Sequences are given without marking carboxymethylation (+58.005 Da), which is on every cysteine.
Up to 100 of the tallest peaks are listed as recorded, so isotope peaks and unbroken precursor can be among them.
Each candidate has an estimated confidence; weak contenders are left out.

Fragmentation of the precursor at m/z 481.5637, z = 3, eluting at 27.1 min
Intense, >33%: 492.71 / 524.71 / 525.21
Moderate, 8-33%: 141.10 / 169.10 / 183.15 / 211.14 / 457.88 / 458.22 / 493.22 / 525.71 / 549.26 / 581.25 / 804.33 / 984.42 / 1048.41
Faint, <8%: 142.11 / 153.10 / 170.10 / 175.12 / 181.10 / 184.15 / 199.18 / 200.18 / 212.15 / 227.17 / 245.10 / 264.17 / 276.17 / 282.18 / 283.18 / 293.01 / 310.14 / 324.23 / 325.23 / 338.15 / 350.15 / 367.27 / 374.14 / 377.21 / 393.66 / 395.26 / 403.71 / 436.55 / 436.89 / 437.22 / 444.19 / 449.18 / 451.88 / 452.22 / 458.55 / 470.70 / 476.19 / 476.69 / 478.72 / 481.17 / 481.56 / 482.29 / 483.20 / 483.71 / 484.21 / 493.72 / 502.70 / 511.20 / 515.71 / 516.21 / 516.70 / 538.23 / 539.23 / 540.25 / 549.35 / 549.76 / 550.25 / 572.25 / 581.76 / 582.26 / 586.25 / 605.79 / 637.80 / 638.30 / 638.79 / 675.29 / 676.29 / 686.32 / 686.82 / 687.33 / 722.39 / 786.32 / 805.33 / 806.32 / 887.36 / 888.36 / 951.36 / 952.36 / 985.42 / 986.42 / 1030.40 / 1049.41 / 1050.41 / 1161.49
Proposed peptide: APLIPM(ox)EHCTTR
Match probability: 0.99
Other contenders: n/a
Modified residues: oxidation on M6 | Monoisotopic mass: 1441.6694 Da | Intensity explained: 94% | Bond coverage: 11 of 11 | Protein's organism: Homo sapiens | Measured neutral mass: 1441.669 Da
Fragment matches: 141.10 -> a2; 142.11 -> a2 13C; 169.10 -> b2; 170.10 -> b2 13C; 175.12 -> y1; 183.15 -> internal-PL-CO; 184.15 -> internal-PL-CO 13C; 199.18 -> internal-LI-CO; 200.18 -> internal-LI-CO 13C; 211.14 -> internal-PL; 212.15 -> internal-PL 13C; 227.17 -> internal-LI; 245.10 -> internal-PM(ox); 264.17 -> b3-H2O; 276.17 -> y2; 282.18 -> b3; 283.18 -> b3 13C; 324.23 -> internal-PLI; 325.23 -> internal-PLI 13C; 338.15 -> y5++; 367.27 -> a4; 374.14 -> internal-PM(ox)E; 377.21 -> y3; 393.66 -> y6-H2O++; 395.26 -> b4; 444.19 -> y7-CH4SO++; 457.88 -> y11+++; 458.22 -> y11+++ 13C; 458.55 -> y11+++ 13C2; 476.19 -> y7++; 476.69 -> y7++ 13C; 481.56 -> parent+++; 492.71 -> y8-CH4SO++; 493.22 -> y8-CH4SO++ 13C; 493.72 -> y8-CH4SO++ 13C2; 511.20 -> internal-PM(ox)EH; 515.71 -> y8-H2O++; 516.21 -> y8-H2O++ 13C; 524.71 -> y8++; 525.21 -> y8++ 13C; 525.71 -> y8++ 13C2; 538.23 -> y4; 539.23 -> y4 13C; 549.26 -> y9-CH4SO++; 549.76 -> y9-CH4SO++ 13C; 550.25 -> y9-CH4SO++ 13C2; 572.25 -> y9-H2O++; 581.25 -> y9++; 581.76 -> y9++ 13C; 582.26 -> y9++ 13C2; 605.79 -> y10-CH4SO++; 637.80 -> y10++; 638.30 -> y10++ 13C; 638.79 -> y10++ 13C2; 675.29 -> y5; 676.29 -> y5 13C; 686.32 -> y11++; 686.82 -> y11++ 13C; 786.32 -> y6-H2O; 804.33 -> y6; 805.33 -> y6 13C; 887.36 -> y7-CH4SO; 888.36 -> y7-CH4SO 13C; 951.36 -> y7; 952.36 -> y7 13C; 984.42 -> y8-CH4SO; 985.42 -> y8-CH4SO 13C; 986.42 -> y8-CH4SO 13C2; 1030.40 -> y8-H2O; 1048.41 -> y8; 1049.41 -> y8 13C; 1050.41 -> y8 13C2; 1161.49 -> y9

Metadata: The sample derives from Homo sapiens. The digestion used trypsin. MS/MS acquired on Orbitrap Fusion.